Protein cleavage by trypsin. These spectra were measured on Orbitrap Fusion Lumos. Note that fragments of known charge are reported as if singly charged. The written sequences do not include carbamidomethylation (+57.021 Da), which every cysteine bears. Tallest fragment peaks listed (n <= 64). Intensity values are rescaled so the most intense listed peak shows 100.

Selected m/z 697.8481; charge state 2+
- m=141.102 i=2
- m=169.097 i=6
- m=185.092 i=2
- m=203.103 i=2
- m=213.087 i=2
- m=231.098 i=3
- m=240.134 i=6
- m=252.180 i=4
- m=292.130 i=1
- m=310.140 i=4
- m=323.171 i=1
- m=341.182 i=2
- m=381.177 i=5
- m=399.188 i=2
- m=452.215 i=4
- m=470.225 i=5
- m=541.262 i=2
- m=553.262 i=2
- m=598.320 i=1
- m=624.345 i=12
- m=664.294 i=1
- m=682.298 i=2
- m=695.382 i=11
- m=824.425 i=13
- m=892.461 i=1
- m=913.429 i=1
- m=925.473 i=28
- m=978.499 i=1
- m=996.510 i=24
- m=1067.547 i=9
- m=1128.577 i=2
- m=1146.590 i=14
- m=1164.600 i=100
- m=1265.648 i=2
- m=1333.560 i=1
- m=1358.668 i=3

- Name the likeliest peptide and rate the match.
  {"ETPAATEAPSSTPK[Label:13C(6)15N(2)]": 0.99}

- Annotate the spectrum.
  {"141.102": "int. PA-CO", "169.097": "int. PA", "185.092": "int. PS", "203.103": "a2", "213.087": "b2-H2O", "231.098": "b2", "240.134": "int. PAA", "252.180": "y2", "310.140": "b3-H2O", "341.182": "int. TPAA", "381.177": "b4-H2O", "399.188": "b4", "452.215": "b5-H2O", "470.225": "b5", "541.262": "int. PAATEA", "553.262": "b6-H2O", "624.345": "y6", "695.382": "y7", "824.425": "y8", "925.473": "y9", "978.499": "y10-H2O", "996.510": "y10", "1067.547": "y11", "1146.590": "y12-H2O", "1164.600": "y12", "1265.648": "y13"}